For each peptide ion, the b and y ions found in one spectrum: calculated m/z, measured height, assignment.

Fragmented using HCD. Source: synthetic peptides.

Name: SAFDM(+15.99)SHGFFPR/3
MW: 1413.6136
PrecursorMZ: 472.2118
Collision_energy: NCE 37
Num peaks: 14
159.076 280 b(2)
175.119 160 y(1)
272.172 260 y(2)
380.698 450 y(6)^2
419.240 170 y(3)
424.214 130 y(7)^2
497.732 70 y(8)^2
555.245 110 y(9)^2
566.309 180 y(4)
623.330 999 y(5)
628.779 30 y(10)^2
760.389 280 y(6)
847.421 240 y(7)
994.456 10 y(8)

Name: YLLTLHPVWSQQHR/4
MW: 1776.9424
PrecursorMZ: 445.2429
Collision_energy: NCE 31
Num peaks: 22
175.119 320 y(1)
277.155 290 b(2)
312.178 250 y(2)
328.167 60 y(5)^2
346.514 30 y(8)^3
392.200 120 y(9)^3
421.207 160 y(6)^2
440.236 370 y(3)
463.578 90 y(11)^3
470.741 80 y(7)^2
501.272 110 y(12)^3
519.267 739 y(8)^2
562.319 60 b(9)^2
568.295 280 y(4)
587.797 390 y(9)^2
644.339 50 y(10)^2
655.327 480 y(5)
694.863 430 y(11)^2
751.405 140 y(12)^2
841.406 549 y(6)
940.475 130 y(7)
1037.528 999 y(8)

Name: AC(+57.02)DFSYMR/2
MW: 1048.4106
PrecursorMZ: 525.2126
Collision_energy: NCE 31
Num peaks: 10
175.119 160 y(1)
232.075 200 b(2)
306.159 50 y(2)
347.102 120 b(3)
469.223 120 y(3)
489.694 50 y(7)^2
556.255 340 y(4)
703.323 500 y(5)
818.350 999 y(6)
978.381 50 y(7)